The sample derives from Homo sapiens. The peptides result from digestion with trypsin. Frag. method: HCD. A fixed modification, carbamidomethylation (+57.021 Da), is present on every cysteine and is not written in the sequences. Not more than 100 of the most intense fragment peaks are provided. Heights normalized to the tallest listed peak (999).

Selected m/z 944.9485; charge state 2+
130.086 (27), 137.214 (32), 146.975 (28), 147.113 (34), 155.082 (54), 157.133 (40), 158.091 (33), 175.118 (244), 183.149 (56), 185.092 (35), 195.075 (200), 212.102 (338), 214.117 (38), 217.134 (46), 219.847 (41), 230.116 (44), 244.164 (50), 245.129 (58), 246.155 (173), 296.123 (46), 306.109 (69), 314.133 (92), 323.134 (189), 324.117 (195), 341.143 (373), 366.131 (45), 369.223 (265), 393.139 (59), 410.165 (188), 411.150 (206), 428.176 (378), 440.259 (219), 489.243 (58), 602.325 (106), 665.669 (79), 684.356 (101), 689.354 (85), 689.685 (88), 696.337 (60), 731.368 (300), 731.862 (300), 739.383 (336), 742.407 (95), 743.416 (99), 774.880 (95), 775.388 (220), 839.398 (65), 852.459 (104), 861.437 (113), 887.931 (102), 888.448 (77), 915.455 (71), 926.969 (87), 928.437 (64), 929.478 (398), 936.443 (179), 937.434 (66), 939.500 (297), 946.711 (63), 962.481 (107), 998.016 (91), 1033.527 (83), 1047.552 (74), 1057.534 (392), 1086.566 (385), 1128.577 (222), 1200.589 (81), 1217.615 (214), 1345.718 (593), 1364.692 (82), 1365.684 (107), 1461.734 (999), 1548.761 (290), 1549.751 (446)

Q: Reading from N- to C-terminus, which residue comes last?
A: R = arginine.

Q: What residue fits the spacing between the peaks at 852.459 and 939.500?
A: The two peaks differ by 87.041; this matches serine (S), residue mass 87.032.

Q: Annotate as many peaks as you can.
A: y1 +R at 175.118, y2 +A at 246.155, y4 +NE at 489.243, y5 +L at 602.325, y6 +H at 739.383, y7 +L at 852.459, y8 +S at 939.500, y9 +F at 1086.566, y10 +M at 1217.615, y12 +PF at 1461.734, y12^2+ at 731.368, y13 +S at 1548.761, y13^2+ at 774.880, y14^2+ +E at 839.398, y15^2+ +P at 887.931, b2 +NP at 212.102, b3 +E at 341.143, b4 +S at 428.176, y1-NH3 at 158.091, y10-NH3 at 1200.589, b2-NH3 at 195.075, b3-H2O at 323.134, b3-NH3 at 324.117, b4-H2O at 410.165, b4-NH3 at 411.150, precursor-NH3^2+ at 936.443, internal SP at 185.092, internal PF-CO at 217.134, internal PF at 245.129, internal PES-H2O at 296.123, internal PES at 314.133, y13 isotope at 1549.751

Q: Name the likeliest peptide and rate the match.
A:
  NPESPFMFSLHLNEAR (90%)

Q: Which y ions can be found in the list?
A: y1, y2, y4, y5, y6, y7, y8, y9, y10, y12, y13, y14 and y15.